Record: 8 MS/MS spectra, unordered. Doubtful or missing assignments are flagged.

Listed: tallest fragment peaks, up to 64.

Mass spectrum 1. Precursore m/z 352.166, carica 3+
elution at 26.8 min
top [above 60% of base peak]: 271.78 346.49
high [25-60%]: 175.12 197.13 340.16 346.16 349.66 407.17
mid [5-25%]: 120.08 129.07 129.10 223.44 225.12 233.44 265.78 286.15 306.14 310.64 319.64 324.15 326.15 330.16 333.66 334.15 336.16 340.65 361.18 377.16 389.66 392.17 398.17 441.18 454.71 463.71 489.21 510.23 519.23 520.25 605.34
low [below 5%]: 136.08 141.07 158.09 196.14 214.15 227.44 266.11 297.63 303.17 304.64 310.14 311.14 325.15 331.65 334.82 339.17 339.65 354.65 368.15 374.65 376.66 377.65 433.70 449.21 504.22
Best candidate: QLDSIVGER + a calcium ion in place of two protons (+37.947 Da) (site open)
Confidence: 90%
Ions assigned: 346.49 [prec-NH3+++]; 271.78 [y7+++]; 407.17 [y7++]; 349.66 [y6++]; 346.16 [prec-H2O+++]; 175.12 [y1]; 233.44 [y6+++]; 398.17 [y7-H2O++]; 463.71 [y8++]; 340.65 [y6-H2O++]; 454.71 [y8-H2O++]; 225.12 [b2-NH3]; 306.14 [y5++]; 214.15 [a2]; 297.63 [y5-NH3++]; 339.17 [b3-H2O]; 158.09 [y1-NH3]

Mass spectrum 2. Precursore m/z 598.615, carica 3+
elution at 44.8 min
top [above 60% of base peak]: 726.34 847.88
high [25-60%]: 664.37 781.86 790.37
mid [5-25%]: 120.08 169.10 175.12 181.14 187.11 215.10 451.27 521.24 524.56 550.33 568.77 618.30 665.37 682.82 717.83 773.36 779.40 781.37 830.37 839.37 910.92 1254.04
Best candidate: VDQSEVSTFDNVIYR and a sodium ion in place of a proton (+21.982 Da), position not fixed by the fragments
Confidence: 90%
Ions assigned: 847.88 [y14++]; 726.34 [y12++]; 790.37 [y13++]; 781.86 [y13-NH3++]; 664.37 [y5]; 839.37 [y14-NH3++]; 187.11 [a2]; 451.27 [y3]; 618.30 [y10++]; 215.10 [b2]; 682.82 [y11++]; 568.77 [y9++]; 120.08 [imm F]; 781.37 [y13-H2O++]; 175.12 [y1]; 717.83 [y12-NH3++]; 550.33 [y4]

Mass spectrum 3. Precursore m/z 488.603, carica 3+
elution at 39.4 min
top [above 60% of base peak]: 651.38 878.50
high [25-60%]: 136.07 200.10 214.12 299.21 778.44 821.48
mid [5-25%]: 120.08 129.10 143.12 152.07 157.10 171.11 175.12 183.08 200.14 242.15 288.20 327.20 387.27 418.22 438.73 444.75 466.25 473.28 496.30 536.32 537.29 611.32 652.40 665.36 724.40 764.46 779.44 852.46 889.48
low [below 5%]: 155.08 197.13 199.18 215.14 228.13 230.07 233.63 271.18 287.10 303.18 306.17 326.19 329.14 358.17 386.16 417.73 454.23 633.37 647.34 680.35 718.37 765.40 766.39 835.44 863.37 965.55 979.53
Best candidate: LGDNVIQIN[Deamidated]AHLR
Confidence: 99%
Calculated monoisotopic mass: 1462.7892 Da | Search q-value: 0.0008
Ions assigned: 143.12 [a2]; 175.12 [y1]; 611.32 [y5]; 724.40 [y6]; 852.46 [y7]; 496.30 [y4]; 171.11 [b2]; 288.20 [y2]; 418.22 [y7-NH3++]; 647.34 [y11++]; 965.55 [y8]; 306.17 [y5++]; 835.44 [y7-NH3]; 271.18 [y2-NH3]

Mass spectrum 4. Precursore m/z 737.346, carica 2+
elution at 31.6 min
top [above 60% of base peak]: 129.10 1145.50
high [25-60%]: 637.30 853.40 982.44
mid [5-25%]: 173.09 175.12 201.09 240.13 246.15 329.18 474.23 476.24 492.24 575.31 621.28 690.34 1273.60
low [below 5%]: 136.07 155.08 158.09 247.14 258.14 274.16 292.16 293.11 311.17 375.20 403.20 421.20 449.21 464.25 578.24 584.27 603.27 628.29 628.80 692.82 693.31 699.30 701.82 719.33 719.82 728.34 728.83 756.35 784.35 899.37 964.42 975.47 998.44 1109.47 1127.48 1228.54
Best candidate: AEKYEYDVTEAR
Confidence: 99%
Calculated monoisotopic mass: 1472.6783 Da | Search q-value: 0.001 | Termini: one end was not made by the enzyme
Ions assigned: 1145.50 [y9]; 982.44 [y8]; 853.40 [y7]; 637.30 [y10++]; 492.24 [b4]; 690.34 [y6]; 575.31 [y5]; 246.15 [y2]; 240.13 [internal EK-H2O]; 474.23 [b4-H2O]; 173.09 [a2]; 621.28 [b5]; 1273.60 [y10]; 476.24 [y4]; 329.18 [b3]; 201.09 [b2]; 175.12 [y1]; 375.20 [y3]; 464.25 [a4]; 701.82 [y11++]; 728.83 [prec-NH3++]; 421.20 [internal EKY]; 728.34 [prec-H2O++]; 784.35 [b6]; 258.14 [internal EK]; 311.17 [b3-H2O]; 292.16 [internal KY]; 293.11 [internal YE]; 899.37 [b7]; 628.29 [y10-H2O++]; 693.31 [y11-NH3++]; 136.07 [imm Y]; 692.82 [y11-H2O++]; 1228.54 [b10]; 403.20 [internal EKY-H2O]; 158.09 [y1-NH3]; 998.44 [b8]; 603.27 [b5-H2O]

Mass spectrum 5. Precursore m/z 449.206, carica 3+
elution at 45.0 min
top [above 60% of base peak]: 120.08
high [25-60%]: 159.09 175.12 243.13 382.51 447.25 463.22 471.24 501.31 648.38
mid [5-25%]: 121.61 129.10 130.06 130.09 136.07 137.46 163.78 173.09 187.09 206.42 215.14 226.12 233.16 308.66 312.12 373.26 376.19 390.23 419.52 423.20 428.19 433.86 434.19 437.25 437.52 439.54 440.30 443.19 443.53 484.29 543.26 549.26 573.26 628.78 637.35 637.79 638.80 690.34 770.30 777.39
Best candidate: AEGVVEFLSGGSR + a calcium ion in place of two protons (+37.947 Da) (site open)
Confidence: 90%
Ions assigned: 120.08 [imm F]; 463.22 [y5]; 175.12 [y1]; 382.51 [y11+++]; 573.26 [y11++]; 637.79 [y12++]; 173.09 [a2]; 376.19 [y4]; 443.53 [prec-NH3+++]; 770.30 [b7]; 628.78 [y12-H2O++]

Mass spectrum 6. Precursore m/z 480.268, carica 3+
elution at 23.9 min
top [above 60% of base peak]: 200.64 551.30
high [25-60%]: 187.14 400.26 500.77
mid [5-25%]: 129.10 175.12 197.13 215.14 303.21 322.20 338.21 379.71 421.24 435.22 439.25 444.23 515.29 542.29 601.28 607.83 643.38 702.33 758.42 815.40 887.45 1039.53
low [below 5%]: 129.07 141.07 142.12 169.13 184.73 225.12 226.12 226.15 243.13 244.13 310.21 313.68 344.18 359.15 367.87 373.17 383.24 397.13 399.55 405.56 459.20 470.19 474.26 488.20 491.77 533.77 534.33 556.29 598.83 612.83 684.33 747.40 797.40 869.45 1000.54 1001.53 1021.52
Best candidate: [Glu->pyro-Glu]-ELLTLEDKDPKR
Confidence: 70%
Ions assigned: 200.64 [y3++]; 551.30 [y9++]; 400.26 [y3]; 500.77 [y8++]; 187.14 [internal LT-CO]; 197.13 [a2]; 444.23 [y7++]; 215.14 [internal LT]; 435.22 [y7-H2O++]; 1039.53 [b9]; 887.45 [y7]; 607.83 [y10++]; 379.71 [y6++]; 175.12 [y1]; 758.42 [y6]; 439.25 [b4]; 421.24 [b4-H2O]; 303.21 [y2]; 515.29 [y4]; 322.20 [y5++]; 643.38 [y5]; 338.21 [b3]; 542.29 [y9-H2O++]; 474.26 [prec-H2O+++]; 225.12 [b2]; 488.20 [internal EDKD]; 313.68 [y5-NH3++]; 405.56 [y10+++]; 310.21 [a3]; 359.15 [internal DKD]; 244.13 [internal DK]; 243.13 [internal LE]; 459.20 [internal TLED]; 1000.54 [y8]; 344.18 [internal TLE]; 598.83 [y10-H2O++]; 226.15 [internal PK]; 491.77 [y8-H2O++]; 534.33 [b5-H2O]; 383.24 [y3-NH3]; 1021.52 [b9-H2O]; 373.17 [internal EDK]

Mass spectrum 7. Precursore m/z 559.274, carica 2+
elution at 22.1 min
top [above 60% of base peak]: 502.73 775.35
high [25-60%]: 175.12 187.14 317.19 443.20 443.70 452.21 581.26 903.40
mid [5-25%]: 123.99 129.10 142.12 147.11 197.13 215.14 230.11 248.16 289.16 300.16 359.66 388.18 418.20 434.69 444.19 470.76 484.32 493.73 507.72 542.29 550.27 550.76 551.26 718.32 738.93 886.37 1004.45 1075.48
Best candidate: ITQGHYENR
Confidence: 99%
Calculated monoisotopic mass: 1116.5312 Da | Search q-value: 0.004 | Termini: one end was not made by the enzyme
Ions assigned: 502.73 [y8++]; 775.35 [y6]; 175.12 [y1]; 581.26 [y4]; 903.40 [y7]; 443.70 [y7-NH3++]; 187.14 [a2]; 443.20 [y7-H2O++]; 452.21 [y7++]; 388.18 [y6++]; 1004.45 [y8]; 289.16 [y2]; 215.14 [b2]; 718.32 [y5]; 550.76 [prec-H2O++ isotope]; 418.20 [y3]; 550.27 [prec-H2O++]; 886.37 [y7-NH3]; 359.66 [y5++]; 230.11 [internal TQ]; 197.13 [b2-H2O]; 493.73 [y8-H2O++]

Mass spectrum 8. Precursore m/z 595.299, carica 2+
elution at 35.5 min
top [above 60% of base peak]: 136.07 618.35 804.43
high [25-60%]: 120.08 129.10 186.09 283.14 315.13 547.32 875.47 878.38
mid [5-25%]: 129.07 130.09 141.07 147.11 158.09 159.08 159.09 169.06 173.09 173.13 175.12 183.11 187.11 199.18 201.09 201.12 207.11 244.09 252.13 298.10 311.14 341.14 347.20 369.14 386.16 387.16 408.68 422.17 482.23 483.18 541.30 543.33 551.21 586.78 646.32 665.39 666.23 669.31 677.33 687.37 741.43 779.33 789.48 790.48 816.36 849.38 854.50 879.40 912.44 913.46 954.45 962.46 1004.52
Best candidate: ANEAWASLATR
Confidence: 99%
Calculated monoisotopic mass: 1188.5887 Da | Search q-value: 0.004
Ions assigned: 804.43 [y7]; 618.35 [y6]; 875.47 [y8]; 186.09 [b2]; 315.13 [b3]; 547.32 [y5]; 1004.52 [y9]; 173.09 [internal AT]; 169.06 [b2-NH3]; 298.10 [b3-NH3]; 159.09 [imm W]; 369.14 [b4-NH3]; 386.16 [b4]; 175.12 [y1]; 201.09 [internal EA]; 173.13 [internal SL-CO]; 159.08 [internal AS]; 244.09 [internal NE]; 347.20 [y3]; 141.07 [internal AS-H2O]; 201.12 [internal SL]; 183.11 [internal SL-H2O]; 158.09 [a2]; 387.16 [internal EAW]

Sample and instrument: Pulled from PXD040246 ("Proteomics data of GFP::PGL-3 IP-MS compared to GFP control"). Sample organism: Caenorhabditis elegans. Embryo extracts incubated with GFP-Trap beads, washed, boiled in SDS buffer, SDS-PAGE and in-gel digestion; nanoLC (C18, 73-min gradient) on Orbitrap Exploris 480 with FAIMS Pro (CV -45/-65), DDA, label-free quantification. Digested with trypsin. Which instrument and fragmentation? Orbitrap Exploris 480 and HCD.